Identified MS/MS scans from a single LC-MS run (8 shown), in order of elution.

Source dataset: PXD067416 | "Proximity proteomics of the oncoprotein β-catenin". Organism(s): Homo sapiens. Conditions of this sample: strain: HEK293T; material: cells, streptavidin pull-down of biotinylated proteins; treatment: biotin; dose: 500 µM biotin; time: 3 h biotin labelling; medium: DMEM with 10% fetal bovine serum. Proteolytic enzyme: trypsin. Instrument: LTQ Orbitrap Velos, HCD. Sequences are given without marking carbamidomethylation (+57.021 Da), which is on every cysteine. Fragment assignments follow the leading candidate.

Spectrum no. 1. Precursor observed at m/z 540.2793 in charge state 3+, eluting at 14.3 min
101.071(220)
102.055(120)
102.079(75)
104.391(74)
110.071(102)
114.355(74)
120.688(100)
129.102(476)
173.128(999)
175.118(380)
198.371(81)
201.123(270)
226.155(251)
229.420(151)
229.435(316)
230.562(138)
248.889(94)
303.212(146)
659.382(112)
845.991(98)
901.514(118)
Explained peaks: 175.118 y1+ +R, 303.212 y2+ +K, 659.382 y5+ +VQE, 901.514 y7+ +NK, 201.123 b2+ +TV, 173.128 a2+, 101.071 imm Q, 102.055 imm E
Best candidate: TVIEDCNKVQEKR - 0.90
Mods: only the fixed ones
Calculated monoisotopic mass: 1617.8145 Da
Residues the ladder does not order: T1-V2, I3-C6, N7-K8, V9-E11

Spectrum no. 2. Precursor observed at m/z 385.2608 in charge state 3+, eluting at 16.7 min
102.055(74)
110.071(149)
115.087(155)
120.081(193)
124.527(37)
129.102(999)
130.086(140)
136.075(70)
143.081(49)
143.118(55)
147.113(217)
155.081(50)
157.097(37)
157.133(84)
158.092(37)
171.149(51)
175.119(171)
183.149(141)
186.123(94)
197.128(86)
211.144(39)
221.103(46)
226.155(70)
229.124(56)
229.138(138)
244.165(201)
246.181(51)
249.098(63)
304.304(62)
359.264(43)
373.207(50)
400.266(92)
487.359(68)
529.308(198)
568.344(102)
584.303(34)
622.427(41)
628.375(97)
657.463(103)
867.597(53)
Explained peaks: 147.113 y1+ +K, 246.181 y2+ +V, 359.264 y3+ +L, 487.359 y4+ +K, 657.463 y6+ +AV, 867.597 y8+ +PI, 568.344 b6+, 129.102 y1-H2O+, 130.086 y1-NH3+
Best candidate: TGKPIAVKLVK - 0.99
Mods: none
Calculated monoisotopic mass: 1152.7594 Da
Residues the ladder does not order: T1-K3, P4-I5

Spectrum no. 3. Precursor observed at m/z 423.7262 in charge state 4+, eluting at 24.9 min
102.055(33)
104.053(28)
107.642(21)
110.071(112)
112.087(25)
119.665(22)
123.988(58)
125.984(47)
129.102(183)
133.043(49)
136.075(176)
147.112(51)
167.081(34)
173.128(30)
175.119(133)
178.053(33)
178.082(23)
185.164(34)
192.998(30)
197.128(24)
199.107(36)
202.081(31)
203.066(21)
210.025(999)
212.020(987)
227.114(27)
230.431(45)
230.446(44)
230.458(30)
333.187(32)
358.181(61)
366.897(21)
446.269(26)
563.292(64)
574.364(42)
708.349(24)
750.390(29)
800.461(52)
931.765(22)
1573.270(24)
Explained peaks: 175.119 y1+ +R, 333.187 y3+ +SA, 446.269 y4+ +L, 574.364 y5+ +K, 800.461 y7+ +PE, 358.181 b3+ +SRN, 227.114 b2-NH3+, 102.055 imm E, 112.087 imm R-NH3, 136.075 imm Y
Best candidate: SRNIGSNYPEKLSAR - 0.90
Mods: none
Calculated monoisotopic mass: 1690.8751 Da
Residues the ladder does not order: S1-N3, I4-Y8, P9-E10, S13-A14

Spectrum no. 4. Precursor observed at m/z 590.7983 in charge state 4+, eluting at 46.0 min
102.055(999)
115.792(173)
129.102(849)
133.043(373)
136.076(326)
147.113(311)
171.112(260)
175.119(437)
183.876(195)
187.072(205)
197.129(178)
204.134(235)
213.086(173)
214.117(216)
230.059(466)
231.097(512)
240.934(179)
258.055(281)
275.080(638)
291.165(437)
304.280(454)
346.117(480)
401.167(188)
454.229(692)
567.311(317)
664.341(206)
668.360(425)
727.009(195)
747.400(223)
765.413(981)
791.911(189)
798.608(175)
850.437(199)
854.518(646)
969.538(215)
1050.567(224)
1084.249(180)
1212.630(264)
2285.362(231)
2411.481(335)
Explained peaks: 147.113 y1+ +K, 204.134 y2+ +G, 291.165 y3+ +S, 454.229 y4+ +Y, 567.311 y5+ +I, 668.360 y6+ +T, 765.413 y7+ +P, 214.117 b2+ +VN, 1050.567 b10+, 129.102 y1-H2O+, 747.400 y7-H2O+, 102.055 imm E, 136.076 imm Y
Best candidate: VNKTHSVNGITEEADPTIYSGK - 0.90
Mods: none
Calculated monoisotopic mass: 2359.1656 Da
Residues the ladder does not order: V1-N2, K3-I10, T11-D15

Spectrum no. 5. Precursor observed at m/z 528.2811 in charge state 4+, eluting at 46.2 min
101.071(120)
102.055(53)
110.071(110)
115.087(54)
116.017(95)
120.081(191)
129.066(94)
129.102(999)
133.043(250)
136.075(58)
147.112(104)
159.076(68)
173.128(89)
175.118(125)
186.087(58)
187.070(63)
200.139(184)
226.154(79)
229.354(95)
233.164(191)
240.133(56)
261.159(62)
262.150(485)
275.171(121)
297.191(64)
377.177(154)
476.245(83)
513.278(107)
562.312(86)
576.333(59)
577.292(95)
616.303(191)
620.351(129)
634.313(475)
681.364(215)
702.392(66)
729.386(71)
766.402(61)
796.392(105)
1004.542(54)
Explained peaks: 175.118 y1+ +R, 262.150 y2+ +S, 377.177 y3+ +D, 476.245 y4+ +V, 577.292 y5+ +T, 634.313 y6+ +G, 200.139 b2+ +AK, 297.191 b3+ +P, 616.303 y6-H2O+, 729.386 y7-H2O+, 133.043 imm C(cam)
Best candidate: AKPKAPPPSLTDCIGTVDSR - 0.90
Mods: only the fixed ones
Calculated monoisotopic mass: 2109.0888 Da
Residues the ladder does not order: A1-K2, K4-I14

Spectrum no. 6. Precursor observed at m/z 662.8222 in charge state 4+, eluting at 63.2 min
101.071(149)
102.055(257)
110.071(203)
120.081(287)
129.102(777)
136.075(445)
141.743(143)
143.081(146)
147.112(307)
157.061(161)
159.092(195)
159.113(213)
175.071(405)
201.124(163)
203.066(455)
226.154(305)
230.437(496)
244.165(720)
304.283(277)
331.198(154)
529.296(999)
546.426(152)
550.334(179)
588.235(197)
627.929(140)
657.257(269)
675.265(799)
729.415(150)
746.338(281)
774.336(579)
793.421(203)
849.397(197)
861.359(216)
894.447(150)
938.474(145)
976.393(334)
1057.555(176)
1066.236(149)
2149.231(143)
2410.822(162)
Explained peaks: 147.112 y1+ +K, 244.165 y2+ +P, 331.198 y3+ +S, 529.296 y5+ +PT, 729.415 y7+ +TV, 793.421 y16++, 894.447 y18++ +DS, 203.066 b2+ +DS, 588.235 b6+, 675.265 b7+ +S, 774.336 b8+ +V, 861.359 b9+ +S, 976.393 b10+ +D, 129.102 y1-H2O+, 226.154 y2-H2O+, 657.257 b7-H2O+, 175.071 a2+, 746.338 a8+, 201.124 internal-TV
Best candidate: DSGRGDSVSDSGSDALRSGLTVPTSPK - 0.90
Mods: none
Calculated monoisotopic mass: 2647.2685 Da
Residues the ladder does not order: D1-S2, G3-D6, G12-L20, T21-V22, P23-T24

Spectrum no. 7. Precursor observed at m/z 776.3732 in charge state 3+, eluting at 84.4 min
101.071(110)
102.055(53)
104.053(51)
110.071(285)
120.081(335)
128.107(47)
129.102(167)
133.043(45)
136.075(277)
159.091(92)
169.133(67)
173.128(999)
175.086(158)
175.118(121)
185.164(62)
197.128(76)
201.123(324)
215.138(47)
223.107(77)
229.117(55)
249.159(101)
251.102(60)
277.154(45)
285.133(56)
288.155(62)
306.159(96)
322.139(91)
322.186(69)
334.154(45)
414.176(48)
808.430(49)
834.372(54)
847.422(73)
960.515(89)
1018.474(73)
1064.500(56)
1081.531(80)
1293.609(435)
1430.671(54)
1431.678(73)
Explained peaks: 175.118 y1+ +R, 322.186 y2+ +F, 808.430 y6+, 1081.531 y9+ +TGD, 1293.609 y11+ +PD, 1430.671 y12+ +H, 201.123 b2+ +TV, 288.155 b3+ +S, 1064.500 y9-NH3+, 173.128 a2+, 223.107 internal-SY-CO, 229.117 internal-VE, 251.102 internal-SY, 285.133 internal-FH, 322.139 internal-SYA, 414.176 internal-EFH, 102.055 imm E, 104.053 imm M, 110.071 imm H, 120.081 imm F, 136.075 imm Y, 1431.678 y12+ isotope
Best candidate: TVSYAVEFHPDTGDIIMEFR - 0.90
Mods: none
Calculated monoisotopic mass: 2326.0940 Da
Residues the ladder does not order: T1-V2, Y4-F8, P10-D11, T12-D14, I15-E18

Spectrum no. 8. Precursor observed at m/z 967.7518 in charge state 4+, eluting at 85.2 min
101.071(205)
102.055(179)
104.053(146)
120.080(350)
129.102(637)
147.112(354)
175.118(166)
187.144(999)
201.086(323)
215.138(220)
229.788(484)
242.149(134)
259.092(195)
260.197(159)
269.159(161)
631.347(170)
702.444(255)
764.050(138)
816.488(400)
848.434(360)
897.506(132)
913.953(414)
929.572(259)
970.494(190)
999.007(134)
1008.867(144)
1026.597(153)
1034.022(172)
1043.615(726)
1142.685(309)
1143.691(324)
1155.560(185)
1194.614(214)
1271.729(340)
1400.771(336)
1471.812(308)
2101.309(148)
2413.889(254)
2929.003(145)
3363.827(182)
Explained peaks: 147.112 y1+ +K, 260.197 y2+ +L, 187.144 y3++ +L, 702.444 y7+, 816.488 y8+ +N, 929.572 y9+ +L, 1043.615 y10+ +N, 1142.685 y11+ +V, 1271.729 y12+ +E, 1400.771 y13+ +E, 1471.812 y14+ +A, 215.138 b2+ +TI, 631.347 b12++, 848.434 b16++, 913.953 b17++ +M, 970.494 b18++ +L, 999.007 b19++ +G, 129.102 y1-H2O+, 1026.597 y10-NH3+, 242.149 b5-H2O++, 201.086 internal-AE, 259.092 internal-EE, 101.071 imm Q, 102.055 imm E, 104.053 imm M, 120.080 imm F, 1143.691 y11+ isotope
Best candidate: TIGTKPVAHIDQFTADMLGSAELAEEVNLNGSGKLLK - 0.90
Mods: none
Calculated monoisotopic mass: 3867.0088 Da
Residues the ladder does not order: T1-I2, G3-Q12, F13-D16, S20-L23, G31-K34